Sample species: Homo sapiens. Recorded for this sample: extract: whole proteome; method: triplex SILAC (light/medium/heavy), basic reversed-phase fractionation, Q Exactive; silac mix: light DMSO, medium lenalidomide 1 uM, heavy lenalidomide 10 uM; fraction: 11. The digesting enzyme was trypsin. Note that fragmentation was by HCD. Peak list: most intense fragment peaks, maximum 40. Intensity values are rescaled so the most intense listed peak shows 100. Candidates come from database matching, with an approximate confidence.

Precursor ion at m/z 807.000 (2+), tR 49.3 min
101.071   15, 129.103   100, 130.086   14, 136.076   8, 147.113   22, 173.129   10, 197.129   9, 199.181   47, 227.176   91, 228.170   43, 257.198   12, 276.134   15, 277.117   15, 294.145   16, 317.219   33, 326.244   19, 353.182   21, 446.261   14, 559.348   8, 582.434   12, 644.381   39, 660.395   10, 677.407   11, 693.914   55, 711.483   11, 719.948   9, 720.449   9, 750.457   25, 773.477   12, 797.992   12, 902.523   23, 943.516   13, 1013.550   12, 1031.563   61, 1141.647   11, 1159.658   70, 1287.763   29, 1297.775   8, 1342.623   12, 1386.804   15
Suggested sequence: ILVKKEELTLEGIK
Match confidence: near certain, 99%
PTMs: none; Theoretical neutral mass: 1611.9811 Da; Backbone bonds with an ion: 13 of 13; From protein: Eukaryotic initiation factor 4A-II (EIF4A2, Q14240); Order not shown by the fragments: none
Annotation: 147.113: y1; 317.219: y3; 446.261: y4; 559.348: y5; 660.395: y6; 773.477: y7; 902.523: y8; 1031.563: y9; 1159.658: y10; 1287.763: y11; 644.381: y11++; 693.914: y12++; 750.457: y13++; 227.176: b2; 326.244: b3; 582.434: b5; 711.483: b6; 677.407: b12++; 129.103: y1-H2O; 130.086: y1-NH3; 1013.550: y9-H2O; 1141.647: y10-H2O; 199.181: a2; 797.992: p-H2O++; 228.170: int(VK); 257.198: int(KK)